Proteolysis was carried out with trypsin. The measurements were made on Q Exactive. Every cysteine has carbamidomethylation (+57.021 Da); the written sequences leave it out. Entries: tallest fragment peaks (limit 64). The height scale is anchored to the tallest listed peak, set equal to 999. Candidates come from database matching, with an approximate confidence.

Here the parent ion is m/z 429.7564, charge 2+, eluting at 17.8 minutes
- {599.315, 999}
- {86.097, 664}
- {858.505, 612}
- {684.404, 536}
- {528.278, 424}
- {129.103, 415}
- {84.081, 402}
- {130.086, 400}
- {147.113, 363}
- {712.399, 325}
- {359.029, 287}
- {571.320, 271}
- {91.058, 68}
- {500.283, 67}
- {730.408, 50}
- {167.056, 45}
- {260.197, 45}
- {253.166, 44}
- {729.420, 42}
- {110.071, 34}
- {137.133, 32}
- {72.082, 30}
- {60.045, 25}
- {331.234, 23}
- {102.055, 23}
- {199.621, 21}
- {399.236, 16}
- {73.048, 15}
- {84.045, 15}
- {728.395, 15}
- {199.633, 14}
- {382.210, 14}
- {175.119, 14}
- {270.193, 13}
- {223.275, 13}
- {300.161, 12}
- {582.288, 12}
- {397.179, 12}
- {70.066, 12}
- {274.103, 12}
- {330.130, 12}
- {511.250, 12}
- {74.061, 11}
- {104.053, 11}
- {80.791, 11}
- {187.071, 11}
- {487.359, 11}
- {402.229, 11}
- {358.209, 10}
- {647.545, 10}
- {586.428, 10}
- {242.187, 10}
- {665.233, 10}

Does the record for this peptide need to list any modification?
None.

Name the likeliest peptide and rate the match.
LREEAIK [0.95]

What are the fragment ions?
84.045 (immonium E-18), 84.081 (immonium K-17), 86.097 (immonium L/I), 102.055 (immonium E), 129.103 (y1-18), 130.086 (y1-17), 147.113 (y1), 242.187 (y2-18), 253.166 (b2-17), 260.197 (y2), 270.193 (b2), 300.161 (b5(2+)), 330.130 (int EEA), 331.234 (y3), 382.210 (b3-17), 399.236 (b3), 500.283 (a4), 511.250 (b4-17), 528.278 (b4), 571.320 (a5), 582.288 (b5-17), 599.315 (b5), 684.404 (a6), 712.399 (b6), 728.395 (y6-17), 858.505 (precursor)

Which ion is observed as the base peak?
What appears at m/z 599.315 is b5, namely the first 5 residues (LREEA), charge 1+.